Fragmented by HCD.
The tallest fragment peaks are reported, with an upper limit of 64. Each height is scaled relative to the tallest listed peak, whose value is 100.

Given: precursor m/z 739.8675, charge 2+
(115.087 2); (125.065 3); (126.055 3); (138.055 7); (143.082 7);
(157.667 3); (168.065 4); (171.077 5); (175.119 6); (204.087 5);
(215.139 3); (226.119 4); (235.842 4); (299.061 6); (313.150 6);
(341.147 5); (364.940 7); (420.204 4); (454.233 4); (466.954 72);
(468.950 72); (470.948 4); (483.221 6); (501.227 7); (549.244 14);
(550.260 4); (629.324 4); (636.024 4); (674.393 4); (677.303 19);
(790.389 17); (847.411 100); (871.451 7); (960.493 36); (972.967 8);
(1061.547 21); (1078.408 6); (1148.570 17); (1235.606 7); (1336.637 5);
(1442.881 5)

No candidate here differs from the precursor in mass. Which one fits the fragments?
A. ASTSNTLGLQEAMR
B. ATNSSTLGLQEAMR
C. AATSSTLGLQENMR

(C)
Matched b and y ions per candidate: 1 for A, 1 for B and 12 for C.

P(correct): 99%
Peak identities: 175.119: y1, 420.204: y3, 549.244: y4, 677.303: y5, 790.389: y6, 847.411: y7, 960.493: y8, 1061.547: y9, 1148.570: y10, 1235.606: y11, 1336.637: y12, 143.082: b2, 226.119: b3-H2O, 313.150: b4-H2O, 501.227: b6-H2O, 115.087: a2, 215.139: TL internal